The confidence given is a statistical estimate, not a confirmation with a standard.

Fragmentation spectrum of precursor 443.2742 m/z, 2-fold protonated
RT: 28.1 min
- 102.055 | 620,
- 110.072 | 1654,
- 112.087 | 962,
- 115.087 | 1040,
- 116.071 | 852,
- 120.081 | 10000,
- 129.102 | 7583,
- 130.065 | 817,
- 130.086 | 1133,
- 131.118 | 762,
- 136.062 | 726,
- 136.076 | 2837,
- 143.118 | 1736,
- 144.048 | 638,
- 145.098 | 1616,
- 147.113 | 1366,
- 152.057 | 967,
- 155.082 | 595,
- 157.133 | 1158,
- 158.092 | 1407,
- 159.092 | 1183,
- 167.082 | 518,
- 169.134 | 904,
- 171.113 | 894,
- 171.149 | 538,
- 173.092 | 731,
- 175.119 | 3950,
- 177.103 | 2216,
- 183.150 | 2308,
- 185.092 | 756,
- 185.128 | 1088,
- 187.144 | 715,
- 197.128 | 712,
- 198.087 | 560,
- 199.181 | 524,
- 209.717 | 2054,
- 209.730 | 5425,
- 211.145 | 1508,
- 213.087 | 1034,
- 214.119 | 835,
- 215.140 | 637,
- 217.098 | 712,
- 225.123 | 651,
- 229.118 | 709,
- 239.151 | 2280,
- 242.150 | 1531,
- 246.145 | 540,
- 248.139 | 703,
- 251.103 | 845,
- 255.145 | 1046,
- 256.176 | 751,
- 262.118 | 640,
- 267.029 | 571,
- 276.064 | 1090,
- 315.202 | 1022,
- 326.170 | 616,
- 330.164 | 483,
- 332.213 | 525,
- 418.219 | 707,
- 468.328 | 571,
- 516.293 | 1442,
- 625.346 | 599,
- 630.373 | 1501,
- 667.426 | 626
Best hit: VRVIWGR
Confidence: 0.70
Measured neutral mass: 884.534 Da
Interpreted peaks: y1+ 175.119, y3+ 418.219, y5+ 630.373, b2+ 256.176, b4+ 468.328, y1-NH3+ 158.092, b2-NH3+ 239.151, Imm-R-NH3 112.087, Imm-W 159.092

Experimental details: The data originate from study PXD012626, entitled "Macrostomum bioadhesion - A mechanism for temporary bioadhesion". organism=Macrostomum lignano. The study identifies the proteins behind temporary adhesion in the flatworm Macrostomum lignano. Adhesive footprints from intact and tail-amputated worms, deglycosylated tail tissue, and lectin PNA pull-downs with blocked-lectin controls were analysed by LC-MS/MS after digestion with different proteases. Sample details: strain: DV1. The peptides result from digestion with trypsin. Fragmentation was carried out by HCD, with Q Exactive as the instrument.